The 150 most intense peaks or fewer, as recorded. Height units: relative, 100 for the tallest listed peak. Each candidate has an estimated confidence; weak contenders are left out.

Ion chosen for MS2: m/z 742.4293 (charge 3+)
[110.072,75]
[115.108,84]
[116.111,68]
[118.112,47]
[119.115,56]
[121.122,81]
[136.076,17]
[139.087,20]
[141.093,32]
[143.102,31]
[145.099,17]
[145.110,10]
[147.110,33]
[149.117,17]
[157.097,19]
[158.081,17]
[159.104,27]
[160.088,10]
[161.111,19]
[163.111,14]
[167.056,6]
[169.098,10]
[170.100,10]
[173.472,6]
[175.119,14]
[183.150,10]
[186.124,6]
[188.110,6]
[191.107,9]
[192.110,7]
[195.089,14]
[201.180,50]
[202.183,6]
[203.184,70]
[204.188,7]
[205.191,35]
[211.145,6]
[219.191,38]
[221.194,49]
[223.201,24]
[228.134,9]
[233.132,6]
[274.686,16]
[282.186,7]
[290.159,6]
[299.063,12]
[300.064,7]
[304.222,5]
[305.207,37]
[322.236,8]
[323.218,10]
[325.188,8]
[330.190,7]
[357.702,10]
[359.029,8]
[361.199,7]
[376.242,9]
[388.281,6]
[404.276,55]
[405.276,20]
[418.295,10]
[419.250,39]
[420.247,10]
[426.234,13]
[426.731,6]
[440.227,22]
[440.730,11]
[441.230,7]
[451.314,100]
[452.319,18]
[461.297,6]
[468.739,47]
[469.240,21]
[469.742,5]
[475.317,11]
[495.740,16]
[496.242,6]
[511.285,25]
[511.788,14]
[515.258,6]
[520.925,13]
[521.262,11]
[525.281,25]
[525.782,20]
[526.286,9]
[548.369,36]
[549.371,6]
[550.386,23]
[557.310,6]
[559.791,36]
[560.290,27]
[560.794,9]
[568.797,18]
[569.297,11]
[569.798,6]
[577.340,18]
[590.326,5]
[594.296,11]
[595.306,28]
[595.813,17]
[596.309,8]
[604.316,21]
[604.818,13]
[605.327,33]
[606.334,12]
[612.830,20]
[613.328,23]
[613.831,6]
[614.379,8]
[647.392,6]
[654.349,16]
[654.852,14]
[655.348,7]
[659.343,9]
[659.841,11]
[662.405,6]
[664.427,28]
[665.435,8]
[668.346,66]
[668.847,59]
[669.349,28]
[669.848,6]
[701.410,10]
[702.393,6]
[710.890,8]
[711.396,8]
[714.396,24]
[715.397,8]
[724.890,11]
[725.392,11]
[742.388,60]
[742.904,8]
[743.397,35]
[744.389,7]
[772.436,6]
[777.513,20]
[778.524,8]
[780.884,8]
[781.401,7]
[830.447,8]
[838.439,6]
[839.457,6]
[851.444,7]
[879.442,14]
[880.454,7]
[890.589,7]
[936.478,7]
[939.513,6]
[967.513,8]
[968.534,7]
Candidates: {"[+304.2054]-NWHHGLSAQILNVK[+304.2054]": "firm, 99%"}
Mods: an iTRAQ 8-plex tag on the N-terminus and an iTRAQ 8-plex tag on K14
Backbone bonds with an ion: 12 of 13
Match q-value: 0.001
Annotated peaks:
110.07	immonium H
115.11	reporter ion
116.11	reporter ion
118.11	reporter ion
119.12	reporter ion
121.12	reporter ion
419.25	b1
440.23	b4++
440.73	b4++ isotope
441.23	b4++ 2nd isotope
451.31	y1
452.32	y1 isotope
468.74	b5++
469.24	b5++ isotope
469.74	b5++ 2nd isotope
525.28	b6++
525.78	b6++ isotope
526.29	b6++ 2nd isotope
550.39	y2
559.79	b7-H2O++
560.29	b7-H2O++ isotope
560.79	b7-H2O++ 2nd isotope
568.80	b7++
569.30	b7++ isotope
569.80	b7++ 2nd isotope
577.34	a2
595.31	b8-H2O++
595.81	b8-H2O++ isotope
604.32	b8++
604.82	b8++ isotope
605.33	b2
606.33	b2 isotope
647.39	y3-NH3
659.34	b9-H2O++
659.84	b9-NH3++
664.43	y3
665.44	y3 isotope
668.35	b9++
668.85	b9++ isotope
669.35	b9++ 2nd isotope
669.85	b9++ 3rd isotope
714.40	a3
715.40	a3 isotope
724.89	b10++
725.39	b10++ isotope
772.44	b11-H2O++
777.51	y4
838.44	b12++
879.44	b4
890.59	y5
936.48	b5

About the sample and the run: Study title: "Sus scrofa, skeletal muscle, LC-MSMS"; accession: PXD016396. The biological source of the sample is Sus scrofa domesticus. The sample: run type: fraction series; strain: Duroc x Landrace x Large White crossbred; material: longissimus dorsi skeletal muscle; multiplexed diets: control (1.31% lysine), lysine deficiency (0.83% lysine), lysine rescue, pooled reference; fraction: 12. The protein sample was treated with trypsin for digestion. Fragmentation by HCD; spectra measured on Orbitrap Fusion.